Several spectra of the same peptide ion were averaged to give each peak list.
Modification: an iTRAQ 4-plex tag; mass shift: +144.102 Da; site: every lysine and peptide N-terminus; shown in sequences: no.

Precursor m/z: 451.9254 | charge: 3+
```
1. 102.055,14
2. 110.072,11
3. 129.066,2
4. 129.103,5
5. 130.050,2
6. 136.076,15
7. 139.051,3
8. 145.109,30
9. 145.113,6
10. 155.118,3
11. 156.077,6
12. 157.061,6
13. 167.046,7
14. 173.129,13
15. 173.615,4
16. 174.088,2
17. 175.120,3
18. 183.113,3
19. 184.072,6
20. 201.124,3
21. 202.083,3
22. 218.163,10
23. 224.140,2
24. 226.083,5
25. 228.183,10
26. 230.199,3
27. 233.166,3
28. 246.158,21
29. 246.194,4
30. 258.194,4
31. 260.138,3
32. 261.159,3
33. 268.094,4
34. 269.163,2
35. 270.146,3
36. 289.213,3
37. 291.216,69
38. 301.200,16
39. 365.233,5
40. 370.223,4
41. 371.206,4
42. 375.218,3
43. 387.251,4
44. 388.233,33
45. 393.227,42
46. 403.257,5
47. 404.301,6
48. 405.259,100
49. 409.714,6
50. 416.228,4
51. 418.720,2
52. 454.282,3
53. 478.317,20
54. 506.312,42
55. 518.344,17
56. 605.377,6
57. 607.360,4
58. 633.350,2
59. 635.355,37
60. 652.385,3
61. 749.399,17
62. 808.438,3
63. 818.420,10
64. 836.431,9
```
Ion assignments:
  291.22 y(1) +K
  405.26 y(2) +N
  518.34 y(3) +L
  605.38 y(4) +S
  246.16 b(1) +T
  393.23 b(2) +F
  506.31 b(3) +L
  635.36 b(4) +E
  749.40 b(5) +N
  836.43 b(6) +S
  387.25 y(2)-H2O
  388.23 y(2)-NH3
  375.22 b(2)-H2O
  818.42 b(6)-H2O
  218.16 a(1)
  365.23 a(2)
  478.32 a(3)
  607.36 a(4)
  808.44 a(6)
  173.13 internal SL-CO
  174.09 internal NS-CO
  183.11 internal SL-H2O
  184.07 internal NS-H2O
  201.12 internal SL
  202.08 internal NS
  233.17 internal FL-CO
  261.16 internal FL
  102.06 immonium E
  145.11 tag ion
Matches:
1. TFLENSLNK | almost certain
Formula: C55[13C]6H100N14[15N]2O18 | Backbone bonds with an ion: 8 of 8 | Residues whose order the peaks leave open: none

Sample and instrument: Origin (species): Plasmodium falciparum. Spectra were acquired by HCD fragmentation.